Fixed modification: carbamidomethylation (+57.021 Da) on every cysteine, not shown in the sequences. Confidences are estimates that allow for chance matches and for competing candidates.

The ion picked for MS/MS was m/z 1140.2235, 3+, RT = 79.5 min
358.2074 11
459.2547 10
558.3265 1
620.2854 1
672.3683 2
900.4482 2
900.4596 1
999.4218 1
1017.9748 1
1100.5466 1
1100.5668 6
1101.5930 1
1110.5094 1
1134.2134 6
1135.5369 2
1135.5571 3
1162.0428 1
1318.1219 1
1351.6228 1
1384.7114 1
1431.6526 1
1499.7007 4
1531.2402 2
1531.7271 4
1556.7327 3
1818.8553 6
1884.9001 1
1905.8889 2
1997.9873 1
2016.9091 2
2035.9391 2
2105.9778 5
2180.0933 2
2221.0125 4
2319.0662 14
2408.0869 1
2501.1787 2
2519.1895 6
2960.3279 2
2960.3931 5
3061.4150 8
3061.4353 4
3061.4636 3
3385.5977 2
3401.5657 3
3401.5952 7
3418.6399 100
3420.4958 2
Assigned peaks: 3418.6399 [parent+], 2319.0662 [b23+], 358.2074 [y3+], 459.2547 [y4+], 1818.8553 [b18+], 1134.2134 [parent-H2O+++], 1100.5668 [y10+], 2519.1895 [b25+], 2960.3931 [b29+], 2105.9778 [b21+], 1499.7007 [b15+], 3061.4353 [b30+], 1556.7327 [b16+], 2016.9091 [b20-H2O+], 2501.1787 [b25-H2O+], 672.3683 [y6+], 900.4482 [y8+], 2180.0933 [y20+], 1531.2402 [b30++], 1905.8889 [b19+], 1384.7114 [y13+], 1110.5094 [b22++], 620.2854 [b13++], 558.3265 [y5+], 1017.9748 [b20++]
Possible peptides:
- M(ox)AVHDAASSNPAALFGYVSEANVSINNNVTPNK, 0.90
Mass error: +6.6 ppm
Intensity explained: 78%
Bonds covered: 14 of 32
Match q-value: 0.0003
Stretches of unproven order: M1-A13, L14-F15, Y17-V18, S24-I25, P31-K33

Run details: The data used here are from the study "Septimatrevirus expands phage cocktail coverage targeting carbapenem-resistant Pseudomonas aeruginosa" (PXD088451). Peptides were generated by digestion with trypsin. Instrument | timsTOF HT.